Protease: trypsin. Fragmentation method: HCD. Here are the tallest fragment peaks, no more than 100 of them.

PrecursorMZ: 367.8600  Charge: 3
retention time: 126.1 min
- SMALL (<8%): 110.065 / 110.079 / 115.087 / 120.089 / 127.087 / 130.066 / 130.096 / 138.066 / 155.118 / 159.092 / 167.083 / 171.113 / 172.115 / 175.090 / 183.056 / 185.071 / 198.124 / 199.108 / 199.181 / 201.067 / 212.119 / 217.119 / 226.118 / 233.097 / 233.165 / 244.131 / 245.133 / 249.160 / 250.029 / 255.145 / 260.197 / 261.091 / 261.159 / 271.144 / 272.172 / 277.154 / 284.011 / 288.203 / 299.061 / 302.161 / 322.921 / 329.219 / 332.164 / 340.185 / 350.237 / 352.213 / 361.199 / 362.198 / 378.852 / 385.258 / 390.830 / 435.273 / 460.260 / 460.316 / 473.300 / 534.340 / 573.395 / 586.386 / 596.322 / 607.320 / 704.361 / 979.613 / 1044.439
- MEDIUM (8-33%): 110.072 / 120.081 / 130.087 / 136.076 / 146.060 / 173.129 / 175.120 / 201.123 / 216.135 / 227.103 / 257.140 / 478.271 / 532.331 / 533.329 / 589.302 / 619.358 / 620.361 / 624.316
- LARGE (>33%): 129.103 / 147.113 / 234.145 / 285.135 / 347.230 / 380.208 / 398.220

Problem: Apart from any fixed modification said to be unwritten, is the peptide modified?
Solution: Nope.

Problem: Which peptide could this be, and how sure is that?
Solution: HFLPEMLSK - 90%

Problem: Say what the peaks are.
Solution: 398.220 (b3); 380.208 (b3-H2O); 234.145 (y2); 285.135 (b2); 147.113 (y1); 129.103 (y1-H2O); 347.230 (y3); 110.072 (imm. H); 478.271 (y4); 120.081 (imm. F); 130.087 (y1-NH3); 216.135 (y2-H2O); 589.302 (y5-H2O); 257.140 (a2); 624.316 (b5); 173.129 (int. LS-CO); 201.123 (int. LS); 227.103 (int. PE); 199.108 (int. PE-CO); 245.133 (int. ML); 233.165 (int. FL-CO); 329.219 (y3-H2O); 261.091 (int. EM); 217.119 (y2-NH3); 332.164 (int. MLS); 596.322 (a5); 340.185 (int. LPE); 704.361 (y6); 460.260 (y4-H2O); 233.097 (int. EM-CO); 261.159 (int. FL)

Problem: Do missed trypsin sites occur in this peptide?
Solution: Zero.

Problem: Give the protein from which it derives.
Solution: Eukaryotic translation initiation factor 4 gamma 2 (EIF4G2, P78344), residues 576 to 584.

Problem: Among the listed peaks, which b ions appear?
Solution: b2, b3 and b5.